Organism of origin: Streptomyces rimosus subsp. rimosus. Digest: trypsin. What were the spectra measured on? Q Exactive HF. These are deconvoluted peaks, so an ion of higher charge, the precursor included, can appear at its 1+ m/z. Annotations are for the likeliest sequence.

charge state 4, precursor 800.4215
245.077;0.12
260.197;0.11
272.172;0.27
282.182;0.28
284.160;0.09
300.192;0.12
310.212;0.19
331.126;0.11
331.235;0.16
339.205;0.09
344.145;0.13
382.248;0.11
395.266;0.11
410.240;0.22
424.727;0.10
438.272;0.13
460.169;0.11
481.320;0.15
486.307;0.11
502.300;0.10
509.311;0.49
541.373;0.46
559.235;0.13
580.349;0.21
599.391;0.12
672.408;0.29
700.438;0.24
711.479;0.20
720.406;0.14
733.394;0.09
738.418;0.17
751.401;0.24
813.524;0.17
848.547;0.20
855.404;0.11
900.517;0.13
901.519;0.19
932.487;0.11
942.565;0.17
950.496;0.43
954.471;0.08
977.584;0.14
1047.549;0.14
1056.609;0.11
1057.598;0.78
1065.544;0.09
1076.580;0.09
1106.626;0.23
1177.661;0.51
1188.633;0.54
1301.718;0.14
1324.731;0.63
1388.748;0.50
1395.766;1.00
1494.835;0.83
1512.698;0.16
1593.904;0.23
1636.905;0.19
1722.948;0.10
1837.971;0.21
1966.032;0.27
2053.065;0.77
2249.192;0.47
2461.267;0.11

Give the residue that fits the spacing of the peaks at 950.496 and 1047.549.
Spacing 97.053 -> proline (P), residue mass 97.053.

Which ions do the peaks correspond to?
- 260.197: y2
- 331.235: y3
- 541.373: y5
- 711.479: y7
- 977.584: y9
- 1106.626: y10
- 1177.661: y11
- 1324.731: y12
- 1395.766: y13
- 1494.835: y14
- 1593.904: y15
- 1722.948: y16
- 1837.971: y17
- 1966.032: y19
- 2053.065: y20
- 1076.580: y21^2
- 2249.192: y22
- 2461.267: y24
- 410.240: b5
- 509.311: b6
- 580.349: b7
- 738.418: b9
- 950.496: b11
- 1047.549: b12
- 720.406: b9-H2O
- 932.487: b11-H2O
- 382.248: a5
- 245.077: int(DE)
- 282.182: int(APL)
- 284.160: int(PVS)
- 310.212: int(PLV)
- 331.126: int(SGAD)
- 339.205: int(GAPL)
- 344.145: int(DEV)
- 395.266: int(LPIA)
- 438.272: int(PLVAG)

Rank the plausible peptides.
AGAPLVAGTPDPVSGADEVVAFAEEHGLPIAIK
Confidence: 99%
Other candidates: nothing close

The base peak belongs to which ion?
The ion y13 gives the peak at m/z 1395.766; it corresponds to the last 13 residues (AFAEEHGLPIAIK), charge 1+.

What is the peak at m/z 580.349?
The ion b7 gives the peak at m/z 580.349; it corresponds to the first 7 residues (AGAPLVA), charge 1+.

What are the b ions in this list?
b5, b6, b7, b9, b11 and b12.

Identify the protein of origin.
biotin carboxylase (accC, A0ABY3YZE2), residues 125 to 157.